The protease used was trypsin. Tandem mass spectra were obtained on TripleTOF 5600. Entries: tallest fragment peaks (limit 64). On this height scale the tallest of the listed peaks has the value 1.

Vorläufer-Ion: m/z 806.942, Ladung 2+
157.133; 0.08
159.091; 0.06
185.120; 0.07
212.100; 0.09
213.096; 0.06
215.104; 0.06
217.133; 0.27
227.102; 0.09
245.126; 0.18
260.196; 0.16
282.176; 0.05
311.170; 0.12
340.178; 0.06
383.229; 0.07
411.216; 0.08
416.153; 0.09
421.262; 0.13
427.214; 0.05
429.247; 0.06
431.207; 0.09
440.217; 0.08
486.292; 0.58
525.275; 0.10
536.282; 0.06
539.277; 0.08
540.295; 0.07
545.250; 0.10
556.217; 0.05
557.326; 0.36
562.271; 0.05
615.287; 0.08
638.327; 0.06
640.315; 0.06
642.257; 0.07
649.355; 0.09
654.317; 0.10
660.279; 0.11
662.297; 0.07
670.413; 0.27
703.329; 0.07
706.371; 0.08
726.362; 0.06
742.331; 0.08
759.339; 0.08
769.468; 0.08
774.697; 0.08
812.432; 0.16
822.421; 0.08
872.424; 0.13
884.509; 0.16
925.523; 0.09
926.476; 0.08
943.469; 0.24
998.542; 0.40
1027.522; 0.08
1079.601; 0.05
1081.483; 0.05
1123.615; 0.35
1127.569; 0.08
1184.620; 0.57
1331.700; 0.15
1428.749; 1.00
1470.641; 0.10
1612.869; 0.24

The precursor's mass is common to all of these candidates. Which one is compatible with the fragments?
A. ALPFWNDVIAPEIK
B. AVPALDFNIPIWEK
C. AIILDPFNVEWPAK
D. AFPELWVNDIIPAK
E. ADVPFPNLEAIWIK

Option A. Matched b and y ions per candidate: 14 for A, 0 for B, 1 for C, 1 for D and 1 for E.

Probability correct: 0.99
Explained peaks: 1428.749 y12; 486.292 y4; 1184.620 y10; 998.542 y9; 557.326 y5; 670.413 y6; 217.133 PF-CO internal; 943.469 b8; 1612.869 p; 245.126 PF internal; 884.509 y8; 260.196 y2; 1331.700 y11; 660.279 PFWND internal; 545.250 PFWN internal; 416.153 WND internal; 431.207 PFW internal; 227.102 PE internal; 157.133 a2; 706.371 y12-NH3(2+); 769.468 y7; 759.339 PFWNDV internal; 1127.569 b10; 540.295 y5-NH3; 159.091 immonium W; 215.104 DV internal; 429.247 b4; 282.176 b3